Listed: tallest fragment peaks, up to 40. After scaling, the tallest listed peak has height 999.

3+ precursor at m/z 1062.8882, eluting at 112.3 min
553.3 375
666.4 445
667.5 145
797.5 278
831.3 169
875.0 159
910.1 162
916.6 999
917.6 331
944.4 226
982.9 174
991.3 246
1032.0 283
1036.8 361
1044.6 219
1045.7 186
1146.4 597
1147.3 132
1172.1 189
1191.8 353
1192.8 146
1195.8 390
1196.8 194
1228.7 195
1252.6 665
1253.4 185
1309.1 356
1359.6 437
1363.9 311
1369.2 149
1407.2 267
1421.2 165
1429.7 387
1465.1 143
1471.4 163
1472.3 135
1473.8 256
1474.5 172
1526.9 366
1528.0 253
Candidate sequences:
1) [Carbamidomethyl]-ALDLTLLVNDKDASPTVTAFKPNTNDEVK (55%)
2) ALD[Carbamidomethyl]LTLLVNDKDASPTVTAFKPNTNDEVK (10%)
Localization is not certain.
Fragment annotation (best match):
b5-H2O 553.3
b7 797.5
y15++ 831.3
y17++ 910.1
y8 916.6
y8 M+1 917.6
y26+++ 944.4
y27+++ 982.9
y19++ 1032.0
y9 1044.6
y21++ 1146.4
y10 1191.8
y10 M+1 1192.8
y22++ 1195.8
y23++ 1252.6
y24++ 1309.1
y25++ 1359.6
y12 1363.9
b26++ or y26-H2O++ 1407.2
b27++ 1471.4
b14 1526.9
b14 M+1 1528.0

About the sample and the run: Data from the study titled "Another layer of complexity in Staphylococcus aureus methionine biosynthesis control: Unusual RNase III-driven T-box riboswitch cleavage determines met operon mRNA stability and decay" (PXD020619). The analysed material came from Staphylococcus aureus subsp. aureus str. Newman. The sample: strain: Newman; material: cells; medium: chemically defined medium without methionine; treatment: methionine addition after methionine deprivation; dose: 10 mM methionine; time: 240 min after methionine addition; method: Orbitrap Elite, label-free. Cleavage enzyme: trypsin. Fragmentation was done with CID. Expect fragment mass errors of up to 0.5 m/z.